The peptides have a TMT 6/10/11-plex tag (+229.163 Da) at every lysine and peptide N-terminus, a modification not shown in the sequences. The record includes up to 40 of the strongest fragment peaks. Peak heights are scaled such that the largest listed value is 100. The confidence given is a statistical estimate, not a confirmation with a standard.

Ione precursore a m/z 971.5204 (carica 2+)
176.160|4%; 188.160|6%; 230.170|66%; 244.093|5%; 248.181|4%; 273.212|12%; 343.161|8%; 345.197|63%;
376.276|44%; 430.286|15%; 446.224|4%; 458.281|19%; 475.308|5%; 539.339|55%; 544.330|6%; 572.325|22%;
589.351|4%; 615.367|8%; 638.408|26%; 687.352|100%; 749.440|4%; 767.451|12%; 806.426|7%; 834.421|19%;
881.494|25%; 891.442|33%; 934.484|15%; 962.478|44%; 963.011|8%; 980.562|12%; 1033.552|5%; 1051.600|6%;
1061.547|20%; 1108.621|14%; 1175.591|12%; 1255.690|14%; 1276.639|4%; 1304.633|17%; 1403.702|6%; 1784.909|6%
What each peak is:
376.276 y1
539.339 y2
638.408 y3
767.451 y4
881.494 y5
980.562 y6
1051.600 y7
1108.621 y8
1255.690 y9
345.197 b1
458.281 b2
572.325 b3
687.352 b4
834.421 b5
891.442 b6
962.478 b7
1061.547 b8
1175.591 b9
1304.633 b10
1403.702 b11
749.440 y4-H2O
430.286 a2
544.330 a3
806.426 a5
934.484 a7
1033.552 a8
1276.639 a10
963.011 precursor-NH3 2+
244.093 int(NE)
343.161 int(LND)
230.170 whole tag
Leading candidate: DLNDFGAVNEVYK, probability 99%
Calculated monoisotopic mass: 1941.0249 Da | Intensity explained: 93% | Cleavages seen: 12 of 12 | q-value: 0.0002 | Protein: RutC family protein UK114 (UK114, Q9V3W0) | Protein positions: 85-97 | Neutral mass: 1941.026 Da | Residues whose order the peaks leave open: none

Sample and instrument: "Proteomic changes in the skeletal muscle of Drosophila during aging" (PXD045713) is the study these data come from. The specimen is from Drosophila melanogaster. The sample: run type: fraction series; strain: w1118; material: thorax (skeletal muscle), male; mixed conditions: age 1 week and 8 weeks; fraction: 13. The peptides come from proteins digested with trypsin. These are HCD spectra acquired on Orbitrap Fusion.